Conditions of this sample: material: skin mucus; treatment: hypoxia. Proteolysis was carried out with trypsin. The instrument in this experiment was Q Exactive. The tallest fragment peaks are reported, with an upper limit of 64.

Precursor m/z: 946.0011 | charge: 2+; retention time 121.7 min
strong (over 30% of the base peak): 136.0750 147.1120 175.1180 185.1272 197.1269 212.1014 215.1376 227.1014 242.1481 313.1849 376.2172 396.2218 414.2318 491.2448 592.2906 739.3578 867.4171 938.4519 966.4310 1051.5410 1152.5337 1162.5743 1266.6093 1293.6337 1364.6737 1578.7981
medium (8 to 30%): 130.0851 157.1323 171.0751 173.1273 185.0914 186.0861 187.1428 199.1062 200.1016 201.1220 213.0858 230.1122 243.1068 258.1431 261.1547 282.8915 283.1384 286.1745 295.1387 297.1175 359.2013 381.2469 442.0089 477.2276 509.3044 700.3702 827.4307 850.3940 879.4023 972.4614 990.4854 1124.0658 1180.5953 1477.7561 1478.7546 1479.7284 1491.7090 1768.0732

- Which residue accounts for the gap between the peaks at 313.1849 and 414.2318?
  The two peaks differ by 101.0469; this matches threonine (T), residue mass 101.0477.

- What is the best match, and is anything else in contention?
  LAQTLANQLAQFTDTQK
Confidence: near certain

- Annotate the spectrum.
  130.09,y1-NH3+
147.11,y1+
157.13,a2+
185.13,b2+
186.09,AN internal
187.14,TL-CO internal
197.13,TL-H2O internal
200.10,AQ internal
212.10,QT-H2O internal
215.14,TL internal
230.11,QT internal
242.15,QL internal
243.11,NQ internal
258.14,y2-NH3+
286.17,TLA internal
313.18,b3+
376.22,y3+
396.22,b4-H2O+
414.23,b4+
491.24,y4+
509.30,b5-H2O+
592.29,y5+
739.36,y6+
850.39,y7-NH3+
867.42,y7+
938.45,y8+
1051.54,y9+
1162.57,y10-NH3+
1293.63,y11+
1364.67,y12+
1477.76,y13+
1478.75,y13+ isotope
1578.80,y14+

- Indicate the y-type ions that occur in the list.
  y1, y3, y4, y5, y6, y7, y8, y9, y11, y12, y13 and y14.

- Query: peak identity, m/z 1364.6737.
  m/z 1364.6737 is assigned as y12+, that is, the last 12 residues (ANQLAQFTDTQK), charge 1+.